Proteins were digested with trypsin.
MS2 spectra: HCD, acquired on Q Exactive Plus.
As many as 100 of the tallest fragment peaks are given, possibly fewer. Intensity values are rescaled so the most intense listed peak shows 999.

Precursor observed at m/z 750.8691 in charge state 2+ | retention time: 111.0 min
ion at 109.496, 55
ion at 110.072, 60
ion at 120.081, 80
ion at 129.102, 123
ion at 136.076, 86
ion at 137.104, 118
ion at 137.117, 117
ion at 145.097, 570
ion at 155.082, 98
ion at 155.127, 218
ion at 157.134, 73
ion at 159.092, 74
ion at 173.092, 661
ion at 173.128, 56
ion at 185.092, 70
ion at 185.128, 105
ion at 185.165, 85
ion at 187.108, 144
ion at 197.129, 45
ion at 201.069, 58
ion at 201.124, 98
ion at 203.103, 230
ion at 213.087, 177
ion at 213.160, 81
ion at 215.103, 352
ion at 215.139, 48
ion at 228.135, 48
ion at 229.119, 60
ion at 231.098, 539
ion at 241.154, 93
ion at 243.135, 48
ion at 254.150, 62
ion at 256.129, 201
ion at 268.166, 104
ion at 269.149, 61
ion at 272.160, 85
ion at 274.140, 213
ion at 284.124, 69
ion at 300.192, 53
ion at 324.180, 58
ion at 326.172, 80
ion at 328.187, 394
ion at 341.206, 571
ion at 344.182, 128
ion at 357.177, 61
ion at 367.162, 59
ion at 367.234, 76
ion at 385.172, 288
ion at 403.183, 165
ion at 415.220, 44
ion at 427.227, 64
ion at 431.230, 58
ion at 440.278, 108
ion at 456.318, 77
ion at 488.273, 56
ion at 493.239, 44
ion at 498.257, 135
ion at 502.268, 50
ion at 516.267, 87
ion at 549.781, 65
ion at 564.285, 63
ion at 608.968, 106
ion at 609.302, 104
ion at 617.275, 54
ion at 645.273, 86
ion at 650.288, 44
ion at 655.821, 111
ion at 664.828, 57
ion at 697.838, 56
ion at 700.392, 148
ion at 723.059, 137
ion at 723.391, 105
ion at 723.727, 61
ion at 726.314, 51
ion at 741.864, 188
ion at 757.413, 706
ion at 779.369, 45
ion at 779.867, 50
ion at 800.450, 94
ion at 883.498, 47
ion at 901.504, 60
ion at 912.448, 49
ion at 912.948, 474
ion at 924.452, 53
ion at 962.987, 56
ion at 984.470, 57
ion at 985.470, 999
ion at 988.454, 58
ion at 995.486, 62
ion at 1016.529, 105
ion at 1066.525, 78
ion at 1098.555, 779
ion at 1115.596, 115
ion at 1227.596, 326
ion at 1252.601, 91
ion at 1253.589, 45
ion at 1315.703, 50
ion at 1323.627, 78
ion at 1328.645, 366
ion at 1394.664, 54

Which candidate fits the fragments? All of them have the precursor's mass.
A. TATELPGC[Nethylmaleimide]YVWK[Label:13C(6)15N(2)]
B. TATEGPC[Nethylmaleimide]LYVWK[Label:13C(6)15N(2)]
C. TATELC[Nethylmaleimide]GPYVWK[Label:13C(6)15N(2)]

C; TATELC[Nethylmaleimide]GPYVWK[Label:13C(6)15N(2)]. The number of matched b and y ions is 14 for A, 11 for B and 16 for C.

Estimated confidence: 99%
Peak identities: 985.470 [y7]; 1098.555 [y8]; 757.413 [y6]; 173.092 [b2]; 341.206 [y2]; 145.097 [a2]; 231.098 [int. TE]; 1328.645 [y10]; 1227.596 [y9]; 385.172 [b4-18]; 203.103 [int. TE-28]; 155.127 [y1]; 274.140 [b3]; 256.129 [b3-18]; 741.864 [prec-18^2]; 213.087 [int. TE-18]; 403.183 [b4]; 700.392 [y5]; 498.257 [b5-18]; 344.182 [int. TEL]; 137.117 [y1-18]; 655.821 [y10-18^2]; 440.278 [y3]; 155.082 [b2-18]; 516.267 [b5]; 136.076 [imm. Y]; 326.172 [int. TEL-18]; 159.092 [imm. W]; 549.781 [y8^2]; 324.180 [y2-17]; 664.828 [y10^2]; 488.273 [a5]; 726.314 [b6-18]; 243.135 [int. EL]; 215.139 [int. EL-28]; 415.220 [int. ATEL]; 493.239 [y7^2]